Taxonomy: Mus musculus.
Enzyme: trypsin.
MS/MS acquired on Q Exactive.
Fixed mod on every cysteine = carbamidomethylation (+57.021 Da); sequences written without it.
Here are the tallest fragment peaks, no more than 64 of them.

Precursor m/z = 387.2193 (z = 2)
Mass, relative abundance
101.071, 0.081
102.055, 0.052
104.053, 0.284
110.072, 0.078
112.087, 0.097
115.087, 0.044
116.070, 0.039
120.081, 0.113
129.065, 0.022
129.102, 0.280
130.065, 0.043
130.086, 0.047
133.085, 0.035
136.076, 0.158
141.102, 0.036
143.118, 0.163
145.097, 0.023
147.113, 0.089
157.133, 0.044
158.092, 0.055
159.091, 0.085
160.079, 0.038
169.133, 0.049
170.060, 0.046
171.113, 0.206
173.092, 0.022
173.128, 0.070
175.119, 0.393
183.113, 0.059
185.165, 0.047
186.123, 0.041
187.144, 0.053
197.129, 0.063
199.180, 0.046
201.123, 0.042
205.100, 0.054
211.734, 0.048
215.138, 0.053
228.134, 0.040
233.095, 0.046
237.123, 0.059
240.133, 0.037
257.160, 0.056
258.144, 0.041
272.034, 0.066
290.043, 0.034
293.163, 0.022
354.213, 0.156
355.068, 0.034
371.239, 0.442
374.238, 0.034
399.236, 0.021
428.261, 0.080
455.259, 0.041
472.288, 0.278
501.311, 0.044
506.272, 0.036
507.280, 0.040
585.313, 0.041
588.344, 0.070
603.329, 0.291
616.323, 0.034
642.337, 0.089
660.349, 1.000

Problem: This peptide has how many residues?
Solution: Residue count: 7.

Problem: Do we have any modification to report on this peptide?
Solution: No, none to report.

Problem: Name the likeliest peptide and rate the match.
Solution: LGMTPVR, probability 99%

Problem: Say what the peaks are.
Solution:
- 660.349: y6
- 371.239: y3
- 175.119: y1
- 603.329: y5
- 104.053: Imm-M
- 472.288: y4
- 171.113: b2
- 143.118: a2
- 354.213: y3-NH3
- 112.087: Imm-R-NH3
- 642.337: y6-H2O
- 197.129: internal PV
- 257.160: y2-NH3
- 158.092: y1-NH3
- 205.100: internal MT-CO
- 169.133: internal PV-CO
- 233.095: internal MT
- 585.313: y5-H2O
- 455.259: y4-NH3
- 228.134: y4-NH3++
- 293.163: y5-H2O++

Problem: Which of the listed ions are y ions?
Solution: y1, y3, y4, y5 and y6.